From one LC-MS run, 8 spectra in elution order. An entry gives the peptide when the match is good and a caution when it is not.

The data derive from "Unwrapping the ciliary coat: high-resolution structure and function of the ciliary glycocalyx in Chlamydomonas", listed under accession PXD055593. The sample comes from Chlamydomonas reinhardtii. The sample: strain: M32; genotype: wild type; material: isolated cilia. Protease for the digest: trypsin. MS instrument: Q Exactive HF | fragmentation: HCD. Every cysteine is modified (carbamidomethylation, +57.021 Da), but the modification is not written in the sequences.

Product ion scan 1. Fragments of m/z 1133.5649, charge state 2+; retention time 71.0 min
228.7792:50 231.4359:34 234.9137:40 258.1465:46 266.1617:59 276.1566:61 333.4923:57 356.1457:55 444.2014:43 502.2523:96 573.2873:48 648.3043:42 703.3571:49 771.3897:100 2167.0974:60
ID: KGWEAVDLTNDHKPTAPEEK with an M+1 precursor
Chance of being right: 55%
Alternative assignments: none close
Precursor neutral mass: 2265.115 Da (M+1 peak)
Labelled peaks: 771.3897 y(7), 502.2523 y(4), 276.1566 y(2), 266.1617 int HK, 356.1457 int PEE, 573.2873 y(5), 258.1465 y(2)-H2O

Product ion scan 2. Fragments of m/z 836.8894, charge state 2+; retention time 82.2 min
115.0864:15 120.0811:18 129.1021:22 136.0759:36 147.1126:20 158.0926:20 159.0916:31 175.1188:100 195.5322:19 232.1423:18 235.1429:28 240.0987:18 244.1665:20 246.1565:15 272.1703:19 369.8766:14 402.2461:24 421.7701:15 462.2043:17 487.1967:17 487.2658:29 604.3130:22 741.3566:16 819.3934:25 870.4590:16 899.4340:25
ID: GGASSLDWSAHSDGLGR
Chance of being right: 85%
Alternative assignments: none close
PTMs: none
Calculated monoisotopic mass: 1671.7601 Da
Backbone bonds with an ion: 6 of 16
Precursor neutral mass: 1671.764 Da
Cleavage: one end was not made by the enzyme
Labelled peaks: 175.1188 y(1), 159.0916 immonium W, 899.4340 y(9), 402.2461 y(4), 604.3130 y(6), 158.0926 a(3), 232.1423 y(2), 741.3566 y(7)

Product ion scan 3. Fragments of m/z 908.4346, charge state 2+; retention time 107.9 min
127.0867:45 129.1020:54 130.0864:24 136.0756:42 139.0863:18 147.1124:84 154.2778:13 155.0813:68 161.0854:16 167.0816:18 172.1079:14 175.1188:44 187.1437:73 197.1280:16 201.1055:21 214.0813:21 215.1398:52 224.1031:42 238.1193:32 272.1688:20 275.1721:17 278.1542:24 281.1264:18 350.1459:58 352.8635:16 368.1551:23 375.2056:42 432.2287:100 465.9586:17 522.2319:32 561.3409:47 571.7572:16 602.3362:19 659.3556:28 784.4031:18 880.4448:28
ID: S[-18.0106]GSPGPGTYELEGGLGPMK
Chance of being right: 40%
Alternative assignments: SGS[-18.0106]PGPGTYELEGGLGPMK, 40%
These differ only in where the modification sits.
Precursor neutral mass: 1814.855 Da
Labelled peaks, assuming the first: 432.2287 y(4), 147.1124 y(1), 155.0813 int PG, 350.1459 b(5)-H2O, 129.1020 y(1)-H2O, 127.0867 int PG-CO, 375.2056 y(3), 136.0756 immonium Y, 522.2319 b(7), 659.3556 y(7), 278.1542 y(2), 130.0864 y(1)-NH3, 368.1551 b(5), 214.0813 b(3), 602.3362 y(6)

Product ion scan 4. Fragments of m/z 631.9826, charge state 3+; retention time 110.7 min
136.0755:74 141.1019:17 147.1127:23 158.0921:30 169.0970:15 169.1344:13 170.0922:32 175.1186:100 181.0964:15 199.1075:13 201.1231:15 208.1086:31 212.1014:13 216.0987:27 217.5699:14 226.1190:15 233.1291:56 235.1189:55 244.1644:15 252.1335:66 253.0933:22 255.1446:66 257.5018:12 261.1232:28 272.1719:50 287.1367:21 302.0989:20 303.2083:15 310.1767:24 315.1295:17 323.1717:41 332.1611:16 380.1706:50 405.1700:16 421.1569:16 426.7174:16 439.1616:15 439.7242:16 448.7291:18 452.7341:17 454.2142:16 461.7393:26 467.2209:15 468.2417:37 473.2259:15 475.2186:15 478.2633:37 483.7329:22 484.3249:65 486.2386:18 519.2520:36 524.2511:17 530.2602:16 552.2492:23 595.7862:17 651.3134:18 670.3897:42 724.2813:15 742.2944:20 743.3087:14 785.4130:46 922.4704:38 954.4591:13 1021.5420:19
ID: HPYCTTIVHDADLVPR
Chance of being right: 99%
Alternative assignments: none close
PTMs: only the fixed ones
Calculated monoisotopic mass: 1892.9203 Da
Backbone bonds with an ion: 8 of 15
Precursor neutral mass: 1892.926 Da
Cleavage: one end was not made by the enzyme
Labelled peaks: 175.1186 y(1), 136.0755 immonium Y, 255.1446 y(2)-NH3, 484.3249 y(4), 233.1291 int PY-CO, 235.1189 b(2), 380.1706 b(3)-H2O, 272.1719 y(2), 785.4130 y(7), 670.3897 y(6), 922.4704 y(8), 158.0921 y(1)-NH3, 261.1232 int PY, 461.7393 y(8)^2, 253.0933 int HD, 302.0989 int DAD, 742.2944 b(6)-H2O, 1021.5420 y(9), 452.7341 y(8)-H2O^2, 421.1569 int PYC, 954.4591 b(8)-H2O

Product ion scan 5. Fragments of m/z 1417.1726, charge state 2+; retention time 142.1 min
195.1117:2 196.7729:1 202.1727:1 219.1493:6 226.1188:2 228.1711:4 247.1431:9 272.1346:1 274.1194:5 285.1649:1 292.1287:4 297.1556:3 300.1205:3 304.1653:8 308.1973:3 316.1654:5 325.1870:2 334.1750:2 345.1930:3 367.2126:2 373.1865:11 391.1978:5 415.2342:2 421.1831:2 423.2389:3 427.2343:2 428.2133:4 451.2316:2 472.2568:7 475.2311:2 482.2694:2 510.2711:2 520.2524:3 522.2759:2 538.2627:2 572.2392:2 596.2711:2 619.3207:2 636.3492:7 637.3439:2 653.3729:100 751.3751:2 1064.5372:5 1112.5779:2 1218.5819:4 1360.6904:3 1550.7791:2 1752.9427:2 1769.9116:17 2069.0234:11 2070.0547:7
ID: QRAN[+0.9840]FYNNIATEM[+15.9949]VQCQKPMMLK with an M+1 precursor
Chance of being right: 15%
Alternative assignments: QRANFYN[+0.9840]NIATEM[+15.9949]VQCQKPMMLK with an M+1 precursor, 15%; QRANFYNN[+0.9840]IATEM[+15.9949]VQCQKPMMLK with an M+1 precursor, 10%; QRANFYNNIATEM[+15.9949]VQCQKPMMLK with an M+2 precursor, 5%
Either deamidation, or the instrument picked a heavier isotope.
Precursor neutral mass: 2832.331 Da (M+1 peak)
Labelled peaks, assuming the first: 522.2759 y(4), 619.3207 y(5), 285.1649 b(2)

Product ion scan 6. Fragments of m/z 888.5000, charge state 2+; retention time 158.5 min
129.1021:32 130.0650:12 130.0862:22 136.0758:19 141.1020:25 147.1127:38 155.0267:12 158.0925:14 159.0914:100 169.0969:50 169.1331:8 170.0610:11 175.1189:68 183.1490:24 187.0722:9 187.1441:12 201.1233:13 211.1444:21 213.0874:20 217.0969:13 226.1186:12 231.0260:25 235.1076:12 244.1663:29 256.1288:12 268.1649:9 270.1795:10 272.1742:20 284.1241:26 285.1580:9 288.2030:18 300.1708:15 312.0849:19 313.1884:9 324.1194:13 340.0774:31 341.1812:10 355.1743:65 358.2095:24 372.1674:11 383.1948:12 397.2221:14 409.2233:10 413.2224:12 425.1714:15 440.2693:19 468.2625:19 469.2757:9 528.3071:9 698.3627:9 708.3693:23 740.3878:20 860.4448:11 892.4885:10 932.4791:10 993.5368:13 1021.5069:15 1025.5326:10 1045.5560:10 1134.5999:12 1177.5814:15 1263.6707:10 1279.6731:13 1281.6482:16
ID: PAWLVALGVEPDAVNPK
Chance of being right: 99%
Alternative assignments: none close
PTMs: none
Calculated monoisotopic mass: 1774.9618 Da
Backbone bonds with an ion: 9 of 16
Precursor neutral mass: 1774.985 Da
Labelled peaks: 159.0914 immonium W, 355.1743 b(3), 169.0969 b(2), 147.1127 y(1), 129.1021 y(1)-H2O, 244.1663 y(2), 284.1241 int PDA, 141.1020 a(2), 358.2095 y(3), 130.0862 y(1)-NH3, 740.3878 y(7), 468.2625 b(4), 383.1948 int GVEP, 341.1812 y(3)-NH3, 270.1795 int LGV, 1025.5326 y(10), 285.1580 int AVN, 528.3071 y(5)

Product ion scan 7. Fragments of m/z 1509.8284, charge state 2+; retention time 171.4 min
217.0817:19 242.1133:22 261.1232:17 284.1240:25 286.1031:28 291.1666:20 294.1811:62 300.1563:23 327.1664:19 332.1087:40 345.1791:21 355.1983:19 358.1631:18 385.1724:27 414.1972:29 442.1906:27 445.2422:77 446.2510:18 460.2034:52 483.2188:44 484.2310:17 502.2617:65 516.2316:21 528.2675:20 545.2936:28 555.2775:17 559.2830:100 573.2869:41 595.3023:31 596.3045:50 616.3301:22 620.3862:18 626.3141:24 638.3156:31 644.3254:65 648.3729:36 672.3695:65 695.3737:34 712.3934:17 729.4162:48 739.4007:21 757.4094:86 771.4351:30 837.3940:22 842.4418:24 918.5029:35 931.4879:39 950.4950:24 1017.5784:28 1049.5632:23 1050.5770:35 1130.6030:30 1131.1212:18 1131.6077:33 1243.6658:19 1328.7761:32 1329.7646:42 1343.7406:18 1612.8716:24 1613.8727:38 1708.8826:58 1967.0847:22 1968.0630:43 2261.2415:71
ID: KSEDIALPPVPGSLPADAQIVFVLGGPGSGK with an M+2 precursor
Chance of being right: 55%
Alternative assignments: KSEDIALPPVPGSLPADAQ[+0.9840]IVFVLGGPGSGK with an M+1 precursor, 45%
Either deamidation, or the instrument picked a heavier isotope.
Precursor neutral mass: 3017.642 Da (M+2 peak)
Labelled peaks, assuming the first: 559.2830 y(7), 757.4094 b(7), 445.2422 y(5), 672.3695 y(8), 644.3254 b(6), 502.2617 y(6), 294.1811 int PPV, 460.2034 b(4), 596.3045 int PADAQI, 729.4162 a(7), 483.2188 int PADAQ, 1329.7646 y(14), 573.2869 b(5), 332.1087 int SED, 1613.8727 y(17) isotope, 918.5029 y(10), 1050.5770 b(10), 771.4351 y(9), 545.2936 a(5), 1017.5784 y(11), 442.1906 b(4)-H2O, 284.1240 int PAD, 1612.8716 y(17), 626.3141 b(6)-H2O, 300.1563 int DIA, 1967.0847 y(21), 616.3301 a(6), 242.1133 int PGS, 345.1791 b(3), 739.4007 b(7)-H2O, 291.1666 y(3), 327.1664 b(3)-H2O, 355.1983 int PGSL, 217.0817 int SE, 358.1631 int EDI, 555.2775 b(5)-H2O

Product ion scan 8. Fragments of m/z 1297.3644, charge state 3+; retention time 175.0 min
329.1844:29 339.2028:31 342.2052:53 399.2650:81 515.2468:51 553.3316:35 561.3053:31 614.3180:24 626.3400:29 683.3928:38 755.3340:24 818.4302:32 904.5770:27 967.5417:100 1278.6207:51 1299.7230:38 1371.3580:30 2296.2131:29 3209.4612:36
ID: DAVTGAVYTDDTVASTLPAGLTGLVLSPVTALASVWDLK with an M+2 precursor
Chance of being right: 60%
Alternative assignments: none close
Precursor neutral mass: 3889.071 Da (M+2 peak)
Labelled peaks: 515.2468 b(6), 1299.7230 y(12), 553.3316 int PVTALA, 818.4302 y(7), 339.2028 int LPAG, 561.3053 y(4), 329.1844 int AVTG, 614.3180 b(7)